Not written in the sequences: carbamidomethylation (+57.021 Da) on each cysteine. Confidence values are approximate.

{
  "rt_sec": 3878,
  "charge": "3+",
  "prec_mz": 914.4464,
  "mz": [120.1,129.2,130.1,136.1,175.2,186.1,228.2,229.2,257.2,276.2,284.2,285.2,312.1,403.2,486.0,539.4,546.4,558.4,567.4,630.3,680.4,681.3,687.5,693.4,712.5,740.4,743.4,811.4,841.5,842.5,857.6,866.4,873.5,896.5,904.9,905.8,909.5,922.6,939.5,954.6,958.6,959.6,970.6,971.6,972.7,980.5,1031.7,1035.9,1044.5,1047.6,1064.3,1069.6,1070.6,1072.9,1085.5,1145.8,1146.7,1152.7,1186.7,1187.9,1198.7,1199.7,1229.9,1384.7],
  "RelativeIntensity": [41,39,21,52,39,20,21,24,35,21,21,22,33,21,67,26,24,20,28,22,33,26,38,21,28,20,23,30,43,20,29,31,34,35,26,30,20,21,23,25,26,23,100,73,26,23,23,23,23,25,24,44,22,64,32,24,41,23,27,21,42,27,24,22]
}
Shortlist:
  DNISHIMQTSLDEATDPWGVKVER (confidence 0.98)
Theoretical neutral mass: 2740.3126 Da | Mass error: +1.7 ppm | Share of listed intensity explained: 34% | Stretches of unproven order: D1-H5, T9-A14, V20-K21, V22-E23
Peak assignments:
y8: 970.6
y8 isotope: 971.6
y8^2: 486.0
y1: 175.2
y6: 687.5
y7: 873.5
b6: 680.4
y9: 1085.5
b7: 811.4
b5: 567.4
y10: 1186.7
b19-H2O^2: 1047.6
b8: 939.5
y18^2: 1031.7
y5: 630.3
b5^2: 284.2
y10 isotope: 1187.9
y3: 403.2

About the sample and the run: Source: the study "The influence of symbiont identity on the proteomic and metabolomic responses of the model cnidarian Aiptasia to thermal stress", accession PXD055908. The sample originates from Exaiptasia diaphana. Sample conditions: material: host tissue fraction (symbionts removed). Peptides were produced with trypsin as the protease. Mass spectrometer Orbitrap Fusion Lumos, fragmentation HCD. The fragment scans are low resolution (about ±0.5 m/z).